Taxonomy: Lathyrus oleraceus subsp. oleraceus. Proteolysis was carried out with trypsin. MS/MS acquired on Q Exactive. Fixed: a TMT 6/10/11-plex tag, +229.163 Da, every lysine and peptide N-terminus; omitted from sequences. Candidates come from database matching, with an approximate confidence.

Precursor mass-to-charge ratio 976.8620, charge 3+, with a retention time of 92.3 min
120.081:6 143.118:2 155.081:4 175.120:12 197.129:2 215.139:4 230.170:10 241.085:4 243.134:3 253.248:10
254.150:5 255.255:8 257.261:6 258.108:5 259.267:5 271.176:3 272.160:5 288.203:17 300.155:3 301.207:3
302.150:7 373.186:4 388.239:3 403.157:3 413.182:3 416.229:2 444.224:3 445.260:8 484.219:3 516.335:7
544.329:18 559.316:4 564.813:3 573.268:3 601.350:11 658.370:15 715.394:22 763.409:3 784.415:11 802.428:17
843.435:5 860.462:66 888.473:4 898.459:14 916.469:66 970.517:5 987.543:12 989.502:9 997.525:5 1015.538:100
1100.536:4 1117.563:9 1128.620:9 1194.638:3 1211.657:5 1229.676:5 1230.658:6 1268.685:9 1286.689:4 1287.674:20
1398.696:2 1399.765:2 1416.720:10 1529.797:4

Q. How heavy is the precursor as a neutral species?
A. 2927.564 Da. Working: subtract the proton mass 1.00728 from the m/z, then multiply by 3.

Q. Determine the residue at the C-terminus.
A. It is arginine (R).

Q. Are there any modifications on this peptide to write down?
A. No reportable modification.

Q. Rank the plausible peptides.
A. ASGVGGGSNVLTGLIEGLQEPGFAAELR
P(correct): 99%

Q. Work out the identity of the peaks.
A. 175.120 -> y1, 288.203 -> y2, 559.316 -> y5, 763.409 -> y7, 860.462 -> y8, 989.502 -> y9, 1117.563 -> y10, 1230.658 -> y11, 1287.674 -> y12, 1416.720 -> y13, 1529.797 -> y14, 301.207 -> b1, 388.239 -> b2, 445.260 -> b3, 544.329 -> b4, 601.350 -> b5, 658.370 -> b6, 715.394 -> b7, 802.428 -> b8, 916.469 -> b9, 1015.538 -> b10, 1128.620 -> b11, 1229.676 -> b12, 1286.689 -> b13, 1399.765 -> b14, 271.176 -> y2-NH3, 843.435 -> y8-NH3, 1100.536 -> y10-NH3, 1398.696 -> y13-H2O, 784.415 -> b8-H2O, 898.459 -> b9-H2O, 997.525 -> b10-H2O, 1211.657 -> b12-H2O, 1268.685 -> b13-H2O, 516.335 -> a4, 888.473 -> a9, 987.543 -> a10, 155.081 -> int(PG), 197.129 -> int(LT-H2O), 215.139 -> int(LT), 243.134 -> int(IE), 254.150 -> int(LTG-H2O), 258.108 -> int(QE), 272.160 -> int(LTG), 300.155 -> int(IEG), 302.150 -> int(PGF), 373.186 -> int(PGFA), 444.224 -> int(PGFAA), 573.268 -> int(PGFAAE), 120.081 -> F immonium, 230.170 -> tag ion

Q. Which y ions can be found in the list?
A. y1, y2, y5, y7, y8, y9, y10, y11, y12, y13 and y14.

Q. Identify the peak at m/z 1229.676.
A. Ion: b12. m/z: 1229.676. Corresponds to the first 12 residues (ASGVGGGSNVLT), charge 1+.

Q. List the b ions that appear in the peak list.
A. b1, b2, b3, b4, b5, b6, b7, b8, b9, b10, b11, b12, b13 and b14.